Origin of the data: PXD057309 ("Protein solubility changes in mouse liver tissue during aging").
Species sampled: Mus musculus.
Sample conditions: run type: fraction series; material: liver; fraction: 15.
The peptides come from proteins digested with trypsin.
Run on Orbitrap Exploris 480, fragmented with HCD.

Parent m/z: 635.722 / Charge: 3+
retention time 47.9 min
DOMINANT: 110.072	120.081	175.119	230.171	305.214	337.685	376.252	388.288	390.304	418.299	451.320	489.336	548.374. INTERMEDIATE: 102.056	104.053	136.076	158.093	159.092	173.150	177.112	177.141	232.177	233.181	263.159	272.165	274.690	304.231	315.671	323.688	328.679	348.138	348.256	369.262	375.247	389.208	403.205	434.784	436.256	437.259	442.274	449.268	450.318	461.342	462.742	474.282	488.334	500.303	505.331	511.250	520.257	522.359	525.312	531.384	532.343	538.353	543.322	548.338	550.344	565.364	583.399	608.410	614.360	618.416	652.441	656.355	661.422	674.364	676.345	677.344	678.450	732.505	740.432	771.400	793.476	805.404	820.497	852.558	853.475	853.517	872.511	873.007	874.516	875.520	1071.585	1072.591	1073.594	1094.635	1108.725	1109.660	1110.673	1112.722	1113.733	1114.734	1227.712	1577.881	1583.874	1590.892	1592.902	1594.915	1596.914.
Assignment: (+304.21)-K(+304.21)MMLDLNK(+304.21), probability 90%
Molecular formula: C66[13C]21H152N14[15N]6O21S2
Intensity explained: 18%
Bonds covered: 7 of 7
Protein match: Trifunctional enzyme subunit beta, mitochondrial (Hadhb, Q99JY0)
Location: 182-189
Organism: Mus musculus
Precursor neutral mass: 1904.144 Da
Assignments: y1+ = 451.320 | y2+ = 565.364 | y3+ = 678.450 | y4+ = 793.476 | b1++ = 369.262 | b2++ = 434.784 | b3++ = 500.303 | b5+ = 1227.712 | b5++ = 614.360 | y2-NH3+ = 548.338 | y3-NH3+ = 661.422 | imm(M) = 104.053 | tag ion = 305.214